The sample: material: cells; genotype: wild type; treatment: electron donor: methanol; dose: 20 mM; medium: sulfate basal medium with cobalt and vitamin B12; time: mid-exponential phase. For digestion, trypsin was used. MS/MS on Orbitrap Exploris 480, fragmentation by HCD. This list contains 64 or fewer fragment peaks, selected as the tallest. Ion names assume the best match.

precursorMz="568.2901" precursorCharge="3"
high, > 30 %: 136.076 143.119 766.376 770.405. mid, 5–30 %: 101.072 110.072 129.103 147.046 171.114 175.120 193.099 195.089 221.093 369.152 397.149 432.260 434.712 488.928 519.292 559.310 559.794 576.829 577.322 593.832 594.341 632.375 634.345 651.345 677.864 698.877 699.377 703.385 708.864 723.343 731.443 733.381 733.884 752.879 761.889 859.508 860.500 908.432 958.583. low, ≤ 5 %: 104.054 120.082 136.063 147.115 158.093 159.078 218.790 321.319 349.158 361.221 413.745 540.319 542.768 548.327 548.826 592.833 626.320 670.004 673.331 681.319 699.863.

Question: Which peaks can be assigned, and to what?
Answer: {"y1 +R": 175.120, "y3 +SV": 361.221, "y4 +A": 432.260, "y5 +S": 519.292, "y6 +L": 632.375, "y7 +V": 731.443, "y8 +Q": 859.508, "y9 +V": 958.583, "y10++ +H": 548.327, "y11++ +G": 576.829, "y12++ +D": 634.345, "y13++ +S": 677.864, "y15++ +GQ": 770.405, "b2 +YG": 221.093, "b3 +Q": 349.158, "y1-NH3": 158.093, "y14-NH3++": 733.381, "y15-NH3++": 761.889, "a2": 193.099, "internal-SA": 159.078, "internal-GH": 195.089, "internal-SDGH": 397.149, "Imm-Q": 101.072, "Imm-H": 110.072, "Imm-Y": 136.076, "y10++ isotope": 548.826, "y14-NH3++ isotope": 733.884}

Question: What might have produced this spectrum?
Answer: YGQSDGHVQVLSASVR
ID confidence: 99%

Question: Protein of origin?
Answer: Transaldolase (C3Y92_19340, A0A4P6HR27, Solidesulfovibrio carbinolicus), residues 187 to 202.

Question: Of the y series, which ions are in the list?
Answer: y1, y3, y4, y5, y6, y7, y8, y9, y10, y11, y12, y13 and y15.